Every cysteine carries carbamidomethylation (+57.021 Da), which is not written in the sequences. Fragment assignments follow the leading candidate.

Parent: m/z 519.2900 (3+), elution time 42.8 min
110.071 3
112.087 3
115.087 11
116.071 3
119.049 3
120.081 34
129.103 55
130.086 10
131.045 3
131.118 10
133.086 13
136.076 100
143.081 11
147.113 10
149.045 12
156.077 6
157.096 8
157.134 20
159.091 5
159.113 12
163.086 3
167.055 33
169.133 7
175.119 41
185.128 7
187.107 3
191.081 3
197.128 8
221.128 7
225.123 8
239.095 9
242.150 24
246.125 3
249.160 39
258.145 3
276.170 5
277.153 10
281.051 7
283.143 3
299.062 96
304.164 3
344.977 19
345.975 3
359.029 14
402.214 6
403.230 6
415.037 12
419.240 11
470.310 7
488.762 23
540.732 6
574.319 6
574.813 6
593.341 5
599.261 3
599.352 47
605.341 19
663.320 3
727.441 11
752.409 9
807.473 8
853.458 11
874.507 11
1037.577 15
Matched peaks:
m/z 112.087: imm R-17
m/z 120.081: imm F
m/z 136.076: imm Y
m/z 175.119: y1
m/z 249.160: a2
m/z 277.153: b2
m/z 403.230: y3
m/z 574.813: y9-18(2+)
m/z 599.352: y5
m/z 727.441: y6
m/z 874.507: y7
m/z 1037.577: y8
Putative IDs:
- YLLQ(+0.98)YFKPVIDR - 95%
Intensity explained: 35%
Backbone bonds with an ion: 7 of 11
Order not shown by the fragments: Y1-L2, L3-Q4, P8-V9, I10-D11

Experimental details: Biological source: Homo sapiens. For digestion, trypsin was used. Acquired with HCD fragmentation.